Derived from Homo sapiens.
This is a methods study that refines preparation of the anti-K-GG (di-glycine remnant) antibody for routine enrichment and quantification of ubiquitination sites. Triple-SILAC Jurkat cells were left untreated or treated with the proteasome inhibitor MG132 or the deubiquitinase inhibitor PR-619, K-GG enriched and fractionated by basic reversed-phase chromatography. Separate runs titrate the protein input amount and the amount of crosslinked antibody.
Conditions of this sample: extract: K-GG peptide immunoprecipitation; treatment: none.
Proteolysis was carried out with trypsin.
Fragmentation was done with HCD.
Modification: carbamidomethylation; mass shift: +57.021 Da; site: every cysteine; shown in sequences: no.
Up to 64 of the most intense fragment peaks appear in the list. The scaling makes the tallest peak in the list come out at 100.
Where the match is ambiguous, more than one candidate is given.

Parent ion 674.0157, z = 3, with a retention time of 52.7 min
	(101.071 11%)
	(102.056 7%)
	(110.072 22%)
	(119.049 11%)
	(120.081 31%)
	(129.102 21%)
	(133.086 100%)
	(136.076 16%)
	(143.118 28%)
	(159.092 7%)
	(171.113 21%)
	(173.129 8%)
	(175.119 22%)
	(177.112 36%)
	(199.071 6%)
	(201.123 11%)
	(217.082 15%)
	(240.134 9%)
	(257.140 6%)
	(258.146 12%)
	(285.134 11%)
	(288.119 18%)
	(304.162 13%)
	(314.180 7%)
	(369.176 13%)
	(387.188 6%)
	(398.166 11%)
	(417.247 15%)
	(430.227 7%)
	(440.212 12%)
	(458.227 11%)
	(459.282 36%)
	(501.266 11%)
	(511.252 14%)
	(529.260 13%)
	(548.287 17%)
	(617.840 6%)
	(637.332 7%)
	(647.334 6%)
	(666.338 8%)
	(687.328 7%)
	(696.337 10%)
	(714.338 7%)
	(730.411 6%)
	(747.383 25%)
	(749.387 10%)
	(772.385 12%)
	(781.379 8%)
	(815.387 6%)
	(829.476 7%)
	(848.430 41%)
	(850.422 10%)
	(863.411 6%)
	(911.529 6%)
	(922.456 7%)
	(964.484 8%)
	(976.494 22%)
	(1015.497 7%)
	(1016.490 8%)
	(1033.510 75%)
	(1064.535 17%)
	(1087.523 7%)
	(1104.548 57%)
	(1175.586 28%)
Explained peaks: y1 +R 175.119; y2 +E 304.162; y3 +L 417.247; y4 +M 548.287; y6 +AQ 747.383; y7 +T 848.430; y8 +Q 976.494; y9 +G 1033.510; y10 +A 1104.548; y11 +A 1175.586; b2 +LS 201.123; b12++ 637.332; y9-H2O 1015.497; y9-NH3 1016.490; y10-NH3 1087.523; a2 173.129; int(RCL) 430.227; Imm-Q 101.071; Imm-E 102.056
Suggested sequence: LSRCLSKAAGQTAQMLER
Posterior probability: 90%
Close rivals: none in contention
Mods: only the fixed ones
Formula: C82H146N28O27S2
Precursor mass error: -5.0 ppm
Backbone bonds with an ion: 11 of 17
From protein: Chromosome-associated kinesin KIF4B (KIF4B, Q2VIQ3)
Organism: Homo sapiens